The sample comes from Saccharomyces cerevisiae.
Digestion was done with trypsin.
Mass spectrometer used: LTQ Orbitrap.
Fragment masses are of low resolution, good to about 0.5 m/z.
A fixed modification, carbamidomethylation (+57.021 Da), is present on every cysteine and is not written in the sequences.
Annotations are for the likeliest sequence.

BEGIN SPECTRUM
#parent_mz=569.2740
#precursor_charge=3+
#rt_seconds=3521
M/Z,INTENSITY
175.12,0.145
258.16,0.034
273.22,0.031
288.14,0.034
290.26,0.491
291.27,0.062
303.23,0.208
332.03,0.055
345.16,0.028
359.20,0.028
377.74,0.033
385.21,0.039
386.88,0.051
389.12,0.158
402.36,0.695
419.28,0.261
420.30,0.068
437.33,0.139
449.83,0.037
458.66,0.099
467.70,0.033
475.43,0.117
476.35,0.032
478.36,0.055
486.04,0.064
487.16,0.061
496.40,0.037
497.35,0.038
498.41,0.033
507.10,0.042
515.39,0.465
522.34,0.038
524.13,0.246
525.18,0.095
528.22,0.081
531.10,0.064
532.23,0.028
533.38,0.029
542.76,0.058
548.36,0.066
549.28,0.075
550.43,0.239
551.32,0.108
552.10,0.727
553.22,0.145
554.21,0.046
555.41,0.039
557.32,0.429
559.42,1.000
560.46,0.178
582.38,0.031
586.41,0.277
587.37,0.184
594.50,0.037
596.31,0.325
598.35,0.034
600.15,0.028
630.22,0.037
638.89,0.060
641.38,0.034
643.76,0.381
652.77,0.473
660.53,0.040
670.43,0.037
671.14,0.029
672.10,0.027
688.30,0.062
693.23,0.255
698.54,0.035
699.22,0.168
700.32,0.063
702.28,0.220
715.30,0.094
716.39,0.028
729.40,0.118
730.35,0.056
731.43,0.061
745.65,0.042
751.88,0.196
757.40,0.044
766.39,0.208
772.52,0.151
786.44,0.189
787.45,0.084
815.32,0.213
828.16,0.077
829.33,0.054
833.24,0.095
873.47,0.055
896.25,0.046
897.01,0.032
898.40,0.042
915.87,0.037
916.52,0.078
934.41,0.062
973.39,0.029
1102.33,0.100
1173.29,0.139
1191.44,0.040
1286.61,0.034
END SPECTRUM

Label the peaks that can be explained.
y3 (402.36), b12 2+ (652.77), y4 (515.39), b12-H2O 2+ (643.76), b11 2+ (596.31), y5 (586.41), b13 2+ (702.28), b14 2+ (766.39), y2 (303.23), y7 (772.52), y1 (175.12), y8 2+ (437.33), b8-H2O 2+ (458.66), b7 (833.24), b8 (934.41), y13 2+ (731.43), y8 (873.47), y7 2+ (386.88), b11 (1191.44), y4-H2O (497.35), b9 2+ (496.40), b12-H2O (1286.61), b8 2+ (467.70)

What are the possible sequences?
1) EDMKDDVTGEALVQR (secure, 99%)